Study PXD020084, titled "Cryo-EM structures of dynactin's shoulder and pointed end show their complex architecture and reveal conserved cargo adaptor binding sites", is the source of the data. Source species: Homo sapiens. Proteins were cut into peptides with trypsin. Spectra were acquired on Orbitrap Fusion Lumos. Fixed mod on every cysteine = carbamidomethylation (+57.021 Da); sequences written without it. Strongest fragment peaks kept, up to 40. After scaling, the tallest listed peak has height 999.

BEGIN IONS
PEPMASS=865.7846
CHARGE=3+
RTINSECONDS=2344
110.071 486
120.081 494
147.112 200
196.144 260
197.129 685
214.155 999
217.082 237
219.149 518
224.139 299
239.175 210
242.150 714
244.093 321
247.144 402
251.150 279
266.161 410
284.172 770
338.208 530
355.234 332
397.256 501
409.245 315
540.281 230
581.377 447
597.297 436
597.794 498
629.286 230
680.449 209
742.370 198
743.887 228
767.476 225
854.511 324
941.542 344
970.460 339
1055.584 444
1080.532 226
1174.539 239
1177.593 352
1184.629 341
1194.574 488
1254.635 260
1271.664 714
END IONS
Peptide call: QLLAFCHINNISENSSSVALLHK
Confidence in the match: confident
Calculated monoisotopic mass: 2594.3275 Da; Share of listed intensity explained: 79%; Bonds covered: 13 of 22; Neutral mass: 2594.332 Da
Peak assignments: H immonium 110.071; F immonium 120.081; y1 147.112; a2 214.155; int. SE 217.082; b2-H2O 224.139; b2 242.150; int. EN 244.093; int. HI 251.150; y2-H2O 266.161; y2 284.172; b3-NH3 338.208; b3 355.234; y3 397.256; b4-NH3 409.245; b9-H2O^2+ 540.281; y5 581.377; b10-H2O^2+ 597.297; b10-NH3^2+ 597.794; y6 680.449; y7 767.476; y8 854.511; y9 941.542; y10 1055.584; b9-NH3 1080.532; y21^2+ 1177.593; y11 1184.629; b10-NH3 1194.574; y12-NH3 1254.635; y12 1271.664